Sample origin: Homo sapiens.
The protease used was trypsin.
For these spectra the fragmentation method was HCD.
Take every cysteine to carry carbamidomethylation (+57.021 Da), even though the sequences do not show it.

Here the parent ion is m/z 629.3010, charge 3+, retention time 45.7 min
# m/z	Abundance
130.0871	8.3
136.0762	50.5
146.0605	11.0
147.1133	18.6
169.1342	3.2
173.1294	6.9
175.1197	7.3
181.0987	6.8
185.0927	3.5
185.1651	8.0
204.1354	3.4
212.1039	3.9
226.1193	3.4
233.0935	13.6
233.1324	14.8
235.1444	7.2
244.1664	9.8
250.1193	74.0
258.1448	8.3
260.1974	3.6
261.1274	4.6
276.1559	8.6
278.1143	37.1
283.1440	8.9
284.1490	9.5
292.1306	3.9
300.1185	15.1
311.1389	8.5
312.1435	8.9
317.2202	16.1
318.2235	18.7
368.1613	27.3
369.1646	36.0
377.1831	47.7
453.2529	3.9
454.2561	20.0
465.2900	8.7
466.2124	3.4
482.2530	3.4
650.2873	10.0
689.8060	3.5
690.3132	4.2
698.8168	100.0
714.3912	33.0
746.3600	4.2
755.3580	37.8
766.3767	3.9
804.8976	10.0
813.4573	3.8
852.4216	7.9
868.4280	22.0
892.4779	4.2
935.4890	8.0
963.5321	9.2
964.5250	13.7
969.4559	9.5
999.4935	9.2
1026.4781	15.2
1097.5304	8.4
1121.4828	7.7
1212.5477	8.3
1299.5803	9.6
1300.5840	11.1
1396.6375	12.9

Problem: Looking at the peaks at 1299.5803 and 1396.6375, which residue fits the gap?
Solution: The step is 97.0572; proline (P) has residue mass 97.0528 and matches it.

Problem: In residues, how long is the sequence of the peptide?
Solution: 17 residues.

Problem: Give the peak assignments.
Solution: y1 +K (147.1133); y2 +E (276.1559); y8 (969.4559); y9 +G (1026.4781); y11 +DA (1212.5477); y12 +S (1299.5803); y12++ (650.2873); y13 +P (1396.6375); y13++ (698.8168); y14++ +L (755.3580); y15++ +V (804.8976); b2 +NY (278.1143); b3 +V (377.1831); y1-NH3 (130.0871); y2-H2O (258.1448); y13-H2O++ (689.8060); y14-H2O++ (746.3600); a2 (250.1193); PS internal (185.0927); PSD internal (300.1185); imm. Y (136.0762); y13-H2O++ isotope (690.3132); y12 isotope (1300.5840)

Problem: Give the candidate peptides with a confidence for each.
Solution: NYVLPSDAGGSYKEEEK [0.99]

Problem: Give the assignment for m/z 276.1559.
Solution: Peak at m/z 276.1559, assigned y2: the last 2 residues (EK), charge 1+.

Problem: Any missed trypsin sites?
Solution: Yes; the enzyme missed 1, after K13.